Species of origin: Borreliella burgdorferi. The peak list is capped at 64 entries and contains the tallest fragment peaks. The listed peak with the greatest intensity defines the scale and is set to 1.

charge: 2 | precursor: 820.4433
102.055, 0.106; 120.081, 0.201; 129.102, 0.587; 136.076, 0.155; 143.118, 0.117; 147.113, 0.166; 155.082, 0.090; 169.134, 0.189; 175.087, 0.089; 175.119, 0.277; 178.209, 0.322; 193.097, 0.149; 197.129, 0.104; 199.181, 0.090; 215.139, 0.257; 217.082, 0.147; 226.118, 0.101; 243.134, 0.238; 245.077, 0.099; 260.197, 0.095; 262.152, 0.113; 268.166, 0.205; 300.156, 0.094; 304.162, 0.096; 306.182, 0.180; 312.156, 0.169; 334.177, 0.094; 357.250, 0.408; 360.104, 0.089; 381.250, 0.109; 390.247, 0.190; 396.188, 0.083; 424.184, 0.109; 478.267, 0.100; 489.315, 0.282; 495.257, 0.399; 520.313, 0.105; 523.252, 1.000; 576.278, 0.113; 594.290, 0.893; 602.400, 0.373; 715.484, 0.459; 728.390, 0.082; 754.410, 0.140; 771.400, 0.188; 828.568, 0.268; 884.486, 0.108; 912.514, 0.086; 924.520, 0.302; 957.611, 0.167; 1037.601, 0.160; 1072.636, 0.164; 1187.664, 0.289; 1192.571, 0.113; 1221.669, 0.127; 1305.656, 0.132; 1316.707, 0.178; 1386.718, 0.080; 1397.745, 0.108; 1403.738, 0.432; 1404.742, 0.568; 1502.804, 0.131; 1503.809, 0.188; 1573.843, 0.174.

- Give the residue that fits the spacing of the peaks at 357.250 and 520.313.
  Gap 163.063: tyrosine (Y), residue mass 163.063.

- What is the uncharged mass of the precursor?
  1638.872 Da, which is the difference m/z − 1.00728 multiplied by 2.

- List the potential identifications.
  IESAW(ox)LGISFYPLK
Match probability: 99%
Runners-up: nothing close

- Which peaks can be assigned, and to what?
  102.055 imm(E) | 120.081 imm(F) | 129.102 y(1)-H2O | 136.076 imm(Y) | 147.113 y(1) | 215.139 a(2) | 243.134 b(2) | 260.197 y(2) | 312.156 b(3)-H2O | 357.250 y(3) | 520.313 y(4) | 754.410 y(6) | 924.520 y(8) | 1037.601 y(9) | 1221.669 y(10)-H2O | 1397.745 y(12)

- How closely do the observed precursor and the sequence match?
  The calculated m/z comes out at 820.4401, for an error of +3.8 ppm.